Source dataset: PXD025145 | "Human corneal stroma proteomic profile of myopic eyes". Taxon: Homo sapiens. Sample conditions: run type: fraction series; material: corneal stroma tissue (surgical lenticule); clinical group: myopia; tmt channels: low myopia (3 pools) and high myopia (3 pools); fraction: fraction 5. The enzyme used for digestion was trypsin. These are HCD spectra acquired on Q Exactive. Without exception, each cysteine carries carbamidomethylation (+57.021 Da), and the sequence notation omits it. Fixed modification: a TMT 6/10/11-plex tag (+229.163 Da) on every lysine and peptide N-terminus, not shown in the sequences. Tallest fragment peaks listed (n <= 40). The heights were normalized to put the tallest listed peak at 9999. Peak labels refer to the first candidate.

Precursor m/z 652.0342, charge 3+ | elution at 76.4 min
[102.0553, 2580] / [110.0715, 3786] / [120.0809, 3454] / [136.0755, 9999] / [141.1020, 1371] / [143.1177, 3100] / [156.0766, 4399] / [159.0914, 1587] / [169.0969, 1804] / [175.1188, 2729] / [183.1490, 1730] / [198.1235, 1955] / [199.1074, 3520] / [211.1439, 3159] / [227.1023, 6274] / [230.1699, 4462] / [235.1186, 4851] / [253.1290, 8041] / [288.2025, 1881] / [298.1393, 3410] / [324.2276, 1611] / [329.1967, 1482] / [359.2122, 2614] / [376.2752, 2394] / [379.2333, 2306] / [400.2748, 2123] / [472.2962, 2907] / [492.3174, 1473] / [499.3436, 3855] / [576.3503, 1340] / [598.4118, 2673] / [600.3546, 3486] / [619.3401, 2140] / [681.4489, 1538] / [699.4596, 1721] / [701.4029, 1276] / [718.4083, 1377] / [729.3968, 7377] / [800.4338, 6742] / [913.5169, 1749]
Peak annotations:
| m/z | ion |
|---|---|
| 156.0766 | y1 +H |
| 253.1290 | y2 +P |
| 576.3503 | y5 +PLL |
| 359.2122 | b1 +E |
| 472.2962 | b2 +L |
| 600.3546 | b3 +Q |
| 729.3968 | b4 +E |
| 800.4338 | b5 +A |
| 913.5169 | b6 +L |
| 235.1186 | y2-H2O |
| 701.4029 | a4 |
| 298.1393 | internal PEA |
| 324.2276 | internal PLL |
| 379.2333 | internal PAPL |
| 492.3174 | internal PAPLL |
| 102.0553 | immonium E |
| 110.0715 | immonium H |
| 230.1699 | intact tag |
Top candidate: ELQEALPEAPAPLLPH
Certainty: firm, 99%
Close rivals: none in contention
Molecular formula: C87[13C]4H145N20[15N]O26
Monoisotopic mass: 1953.0774 Da
Error: +1.7 ppm
Share of listed intensity explained: 51%
Cleavages seen: 9 of 15
Source protein: Bcl-2-like protein 13 (BCL2L13, Q9BXK5)
Organism: Homo sapiens
Measured neutral mass: 1953.081 Da
Specificity: one end was not made by the enzyme
Order taken from the database: P7-A11, P12-L14